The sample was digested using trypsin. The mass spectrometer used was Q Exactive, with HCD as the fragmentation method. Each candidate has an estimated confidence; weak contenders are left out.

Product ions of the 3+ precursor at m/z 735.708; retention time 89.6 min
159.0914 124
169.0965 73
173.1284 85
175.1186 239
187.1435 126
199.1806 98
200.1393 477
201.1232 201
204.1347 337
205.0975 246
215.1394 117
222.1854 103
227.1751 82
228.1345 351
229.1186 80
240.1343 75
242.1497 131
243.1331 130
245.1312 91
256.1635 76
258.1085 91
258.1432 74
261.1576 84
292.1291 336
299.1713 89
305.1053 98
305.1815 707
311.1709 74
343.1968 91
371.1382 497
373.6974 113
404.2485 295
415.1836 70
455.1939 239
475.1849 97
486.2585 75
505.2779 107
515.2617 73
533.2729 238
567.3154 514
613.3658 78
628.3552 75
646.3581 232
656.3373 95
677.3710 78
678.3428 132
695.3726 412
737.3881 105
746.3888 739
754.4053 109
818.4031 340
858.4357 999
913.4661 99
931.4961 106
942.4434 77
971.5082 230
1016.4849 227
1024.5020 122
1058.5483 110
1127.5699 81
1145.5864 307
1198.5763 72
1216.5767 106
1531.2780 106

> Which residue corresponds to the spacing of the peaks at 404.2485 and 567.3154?
The spacing of 163.0669 matches tyrosine (Y), whose residue mass is 163.0633.

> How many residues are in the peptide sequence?
Residue count: 21.

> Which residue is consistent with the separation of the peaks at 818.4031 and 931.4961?
The two peaks differ by 113.0930; this matches leucine or isoleucine (L/I), residue mass 113.0841.

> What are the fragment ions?
204.1347 = y2, 305.1815 = y3, 404.2485 = y4, 567.3154 = y5, 695.3726 = y6, 858.4357 = y7, 971.5082 = y8, 486.2585 = y8²⁺, 1058.5483 = y9, 1145.5864 = y10, 205.0975 = b2, 533.2729 = b6, 646.3581 = b7, 818.4031 = b9, 931.4961 = b10, 677.3710 = y6-H2O, 678.3428 = y6-NH3, 1127.5699 = y10-H2O, 515.2617 = b6-H2O, 913.4661 = b10-H2O, 1216.5767 = b13-H2O, 505.2779 = a6, 173.1284 = SL-CO internal, 199.1806 = LL-CO internal, 201.1232 = SL internal, 215.1394 = LE-CO internal, 227.1751 = LL internal, 229.1186 = DL internal, 240.1343 = SGL-H2O internal, 243.1331 = LE internal, 258.1432 = SGL internal, 292.1291 = YQ internal, 415.1836 = GDLE internal, 455.1939 = YQY internal

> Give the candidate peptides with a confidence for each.
FGASGLLGDLESSLYQYVTGK, probability 99%

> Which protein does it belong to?
Deoxyribose-phosphate aldolase (PSYICH_LOCUS5729, A0A9P0G7C3), residues 295 to 315.